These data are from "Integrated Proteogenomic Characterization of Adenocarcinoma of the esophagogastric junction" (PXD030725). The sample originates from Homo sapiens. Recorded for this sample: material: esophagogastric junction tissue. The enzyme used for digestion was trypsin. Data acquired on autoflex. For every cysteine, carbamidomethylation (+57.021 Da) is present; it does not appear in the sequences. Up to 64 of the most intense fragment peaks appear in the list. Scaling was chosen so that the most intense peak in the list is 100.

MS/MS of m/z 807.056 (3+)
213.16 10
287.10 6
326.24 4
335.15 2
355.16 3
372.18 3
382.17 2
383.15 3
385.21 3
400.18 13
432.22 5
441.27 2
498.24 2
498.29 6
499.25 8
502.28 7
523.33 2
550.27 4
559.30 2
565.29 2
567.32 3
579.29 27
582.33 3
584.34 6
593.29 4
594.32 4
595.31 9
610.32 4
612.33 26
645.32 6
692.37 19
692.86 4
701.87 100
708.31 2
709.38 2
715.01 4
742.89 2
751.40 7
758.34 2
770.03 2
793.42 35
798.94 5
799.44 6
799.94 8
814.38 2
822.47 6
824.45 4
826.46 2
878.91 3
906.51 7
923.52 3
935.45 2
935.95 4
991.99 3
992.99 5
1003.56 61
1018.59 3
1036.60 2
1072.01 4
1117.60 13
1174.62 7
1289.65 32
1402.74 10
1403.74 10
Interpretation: LYCLIEIVHSDLFTQHDCR, strong
Formula: C106H163N29O32S2
Calculated mass: 2418.1460 Da
Intensity explained: 11%
Protein match: Dedicator of cytokinesis protein 1 (DOCK1, Q14185)
Residues: 838-856
Species: Homo sapiens
Observed mass: 2418.146 Da
Order not shown by the fragments: L1-Y2, I7-V8, H9-D17, C18-R19
Fragment ions:
213.16 10 ?
287.10 6 ?
326.24 4 ?
335.15 2 y2
355.16 3 ?
372.18 3 ?
382.17 2 ?
383.15 3 ?
385.21 3 ?
400.18 13 ?
432.22 5 ?
441.27 2 ?
498.24 2 ?
498.29 6 ?
499.25 8 ?
502.28 7 ?
523.33 2 ?
550.27 4 b4
559.30 2 ?
565.29 2 ?
567.32 3 ?
579.29 27 ?
582.33 3 ?
584.34 6 ?
593.29 4 ?
594.32 4 ?
595.31 9 ?
610.32 4 ?
612.33 26 ?
645.32 6 ?
692.37 19 ?
692.86 4 ?
701.87 100 ?
708.31 2 y11++
709.38 2 ?
715.01 4 y17+++
742.89 2 ?
751.40 7 ?
758.34 2 ?
770.03 2 ?
793.42 35 b13-H2O++
798.94 5 ?
799.44 6 ?
799.94 8 ?
814.38 2 y13++
822.47 6 ?
824.45 4 ?
826.46 2 ?
878.91 3 y14++
906.51 7 ?
923.52 3 ?
935.45 2 y15++
935.95 4 y15++ iso1
991.99 3 y16++
992.99 5 ?
1003.56 61 ?
1018.59 3 ?
1036.60 2 ?
1072.01 4 y17++
1117.60 13 ?
1174.62 7 ?
1289.65 32 ?
1402.74 10 ?
1403.74 10 ?
Likely also present: LVINGNPITIFQER (2+, m/z 807.45): b2 213.16, b3 326.24, y3 432.22, y4 579.29, y5 692.37, y8 1003.56, y9 1117.60, y10 1174.62